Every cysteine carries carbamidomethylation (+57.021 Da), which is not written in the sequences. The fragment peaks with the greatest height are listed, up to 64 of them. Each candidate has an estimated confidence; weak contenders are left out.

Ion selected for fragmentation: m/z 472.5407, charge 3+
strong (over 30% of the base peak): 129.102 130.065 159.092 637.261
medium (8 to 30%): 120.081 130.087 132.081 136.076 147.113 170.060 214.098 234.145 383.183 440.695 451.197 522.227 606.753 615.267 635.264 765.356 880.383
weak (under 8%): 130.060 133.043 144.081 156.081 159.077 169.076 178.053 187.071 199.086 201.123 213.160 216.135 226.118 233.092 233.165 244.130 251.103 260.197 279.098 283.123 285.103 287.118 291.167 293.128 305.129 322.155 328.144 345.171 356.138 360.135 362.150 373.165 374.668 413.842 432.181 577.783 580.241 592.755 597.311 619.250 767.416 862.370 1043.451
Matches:
- WWYDKGECGSK (firm, 99%)
Monoisotopic mass: 1414.5976 Da
Mass error: +1.9 ppm
Intensity explained: 57%
Bond coverage: 10 of 10
Neutral mass: 1414.600 Da
Ion assignments: 159.092 is immonium W, 637.261 is y6, 129.102 is y1-18, 522.227 is y9^2+, 136.076 is immonium Y, 880.383 is y8, 765.356 is y7, 451.197 is y4, 440.695 is y8^2+, 147.113 is y1, 615.267 is y10^2+, 130.087 is y1-17, 383.183 is y7^2+, 606.753 is y10-17^2+, 234.145 is y2, 345.171 is a2, 580.241 is y5, 1043.451 is y9, 291.167 is y3, 244.130 is internal DK, 133.043 is immonium C(cam), 373.165 is b2, 619.250 is y6-18, 216.135 is y2-18, 159.077 is internal GE-28, 251.103 is internal YD-28, 862.370 is y8-18, 374.668 is y7-17^2+, 187.071 is internal GE, 279.098 is internal YD, 432.181 is y8-17^2+

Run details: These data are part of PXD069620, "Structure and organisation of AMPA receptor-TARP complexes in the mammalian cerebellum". The sample derives from Sus scrofa domesticus. The sample: material: cerebellar synaptosome AMPA receptor complexes; treatment: GluA4 nanobody (Nb74) pull-down. Proteolytic enzyme: trypsin. Fragment spectra were generated by HCD and measured on Q Exactive Plus.